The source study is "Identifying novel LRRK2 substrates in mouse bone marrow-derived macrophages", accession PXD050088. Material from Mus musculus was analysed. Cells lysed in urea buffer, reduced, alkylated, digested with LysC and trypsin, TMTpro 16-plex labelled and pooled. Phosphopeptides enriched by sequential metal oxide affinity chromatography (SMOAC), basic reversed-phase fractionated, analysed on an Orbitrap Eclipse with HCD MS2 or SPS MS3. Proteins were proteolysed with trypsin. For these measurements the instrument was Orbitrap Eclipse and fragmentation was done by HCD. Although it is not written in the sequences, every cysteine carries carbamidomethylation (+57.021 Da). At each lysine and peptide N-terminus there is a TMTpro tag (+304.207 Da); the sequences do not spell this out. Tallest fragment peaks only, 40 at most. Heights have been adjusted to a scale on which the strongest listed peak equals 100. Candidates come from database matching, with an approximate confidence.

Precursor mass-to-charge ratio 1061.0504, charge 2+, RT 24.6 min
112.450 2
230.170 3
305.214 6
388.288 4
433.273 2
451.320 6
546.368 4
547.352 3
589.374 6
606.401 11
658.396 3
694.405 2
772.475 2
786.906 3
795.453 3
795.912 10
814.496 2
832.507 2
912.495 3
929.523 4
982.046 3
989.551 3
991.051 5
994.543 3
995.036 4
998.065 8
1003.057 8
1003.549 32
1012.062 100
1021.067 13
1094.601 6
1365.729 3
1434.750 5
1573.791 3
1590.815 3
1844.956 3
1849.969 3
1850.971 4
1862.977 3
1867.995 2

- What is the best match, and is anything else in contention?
  QRS(+79.97)RDAVETNEK (almost certain, 99%)

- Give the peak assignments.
  305.21 → intact tag
433.27 → b1
451.32 → y1
589.37 → b2
658.40 → b3-98
694.41 → y3
786.91 → b11-98^2
795.45 → y4
814.50 → b4-98
929.52 → b5-98
1012.06 → prec-98^2
1094.60 → y7
1365.73 → y9
1434.75 → y10-98

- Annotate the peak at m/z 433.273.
  Identity of m/z 433.273: b1 - the first residue (Q), charge 1+.

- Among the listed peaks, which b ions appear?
  b1 and b2.